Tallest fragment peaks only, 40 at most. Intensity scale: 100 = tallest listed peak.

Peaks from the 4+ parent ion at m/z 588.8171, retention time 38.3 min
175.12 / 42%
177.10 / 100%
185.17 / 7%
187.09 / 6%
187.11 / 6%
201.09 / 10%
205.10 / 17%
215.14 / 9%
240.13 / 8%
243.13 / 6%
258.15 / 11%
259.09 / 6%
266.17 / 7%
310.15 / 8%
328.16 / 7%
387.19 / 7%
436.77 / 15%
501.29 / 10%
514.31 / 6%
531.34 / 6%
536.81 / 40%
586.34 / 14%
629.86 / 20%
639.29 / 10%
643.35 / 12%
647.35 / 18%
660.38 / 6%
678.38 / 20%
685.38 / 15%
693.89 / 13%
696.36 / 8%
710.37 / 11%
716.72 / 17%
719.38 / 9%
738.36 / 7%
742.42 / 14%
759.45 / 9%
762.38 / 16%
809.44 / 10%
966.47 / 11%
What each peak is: 175.12 = y1 +R, 531.34 = y4 +TVR, 266.17 = y4++, 660.38 = y5 +E, 759.45 = y6 +V, 436.77 = y7++ +I, 501.29 = y8++ +E, 536.81 = y9++ +A, 586.34 = y10++ +V, 629.86 = y11++ +S, 693.89 = y12++ +Q, 678.38 = y17+++, 716.72 = y18+++ +D, 205.10 = b2 +GF, 639.29 = b5 +DYR, 738.36 = b6 +V, 966.47 = b8 +LD, 514.31 = y4-NH3, 643.35 = y5-NH3, 742.42 = y6-NH3, 685.38 = y12-NH3++, 187.09 = b2-H2O, 177.10 = a2, 187.11 = internal-SV, 201.09 = internal-AE, 215.14 = internal-EI-CO, 240.13 = internal-SVA-H2O, 243.13 = internal-EI, 258.15 = internal-SVA, 387.19 = internal-SVAE
Ranking:
1) GFDYRVLDQSVAEIVETVRR (99%)
PTMs: none; Error: +6.8 ppm; Bond coverage: 14 of 19; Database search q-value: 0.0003; Protein match: Small ribosomal subunit protein uS10 (rpsJ, A0A0K2G9K4); Organism: Nitrospira moscoviensis; Order taken from the database: G1-F2, Y4-R5, L7-D8, T17-R19

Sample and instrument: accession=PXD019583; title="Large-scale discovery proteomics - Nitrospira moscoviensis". The specimen is from Nitrospira moscoviensis. Conditions of this sample: strain: M-1; genome: NZ_CP011801.1; material: cells; medium: NOB mineral salts medium with nitrite; setting: membrane bioreactor, steady state; extract: membrane protein fraction (DDM solubilised). The protease here was trypsin. Acquired on Q Exactive.